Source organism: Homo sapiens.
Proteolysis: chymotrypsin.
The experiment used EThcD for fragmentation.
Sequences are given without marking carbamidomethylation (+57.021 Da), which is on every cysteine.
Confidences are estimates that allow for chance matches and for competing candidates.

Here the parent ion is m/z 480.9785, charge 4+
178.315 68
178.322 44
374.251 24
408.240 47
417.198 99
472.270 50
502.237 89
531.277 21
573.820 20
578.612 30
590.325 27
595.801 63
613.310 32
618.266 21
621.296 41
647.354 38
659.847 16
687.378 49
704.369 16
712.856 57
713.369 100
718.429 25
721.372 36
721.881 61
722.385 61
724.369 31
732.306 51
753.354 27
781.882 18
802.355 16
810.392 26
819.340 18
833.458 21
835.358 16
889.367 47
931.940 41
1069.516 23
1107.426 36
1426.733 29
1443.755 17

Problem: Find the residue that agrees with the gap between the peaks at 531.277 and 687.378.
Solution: A gap of 156.101 fits arginine (R), residue mass 156.101.

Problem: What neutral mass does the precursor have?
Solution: 1919.885 Da [(m/z − 1.00728) × 4].

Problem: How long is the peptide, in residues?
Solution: Residues: 17.

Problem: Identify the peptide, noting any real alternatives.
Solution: LTSDPRKQCSKEDGGGW, 99%

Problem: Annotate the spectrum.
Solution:
| m/z | ion |
|---|---|
| 408.240 | c7²⁺ |
| 417.198 | b4 |
| 472.270 | c8²⁺ |
| 502.237 | y13³⁺ |
| 531.277 | c5 |
| 578.612 | c16³⁺ |
| 595.801 | c10²⁺ |
| 618.266 | z11²⁺ |
| 659.847 | c11²⁺ |
| 687.378 | c6 |
| 724.369 | c12²⁺ |
| 732.306 | z7 |
| 781.882 | c13²⁺ |
| 802.355 | z14²⁺ |
| 810.392 | c14²⁺ |
| 819.340 | z8 |
| 835.358 | y8 |
| 1069.516 | b9-NH3 |
| 1107.426 | z10 |

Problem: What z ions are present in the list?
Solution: z7, z8, z10, z11 and z14.

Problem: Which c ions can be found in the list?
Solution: c5, c6, c7, c8, c10, c11, c12, c13, c14 and c16.

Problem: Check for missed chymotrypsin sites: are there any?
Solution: It contains 1, located after L1.

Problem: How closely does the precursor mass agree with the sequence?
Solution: Calc. m/z 480.9772, error +2.8 ppm.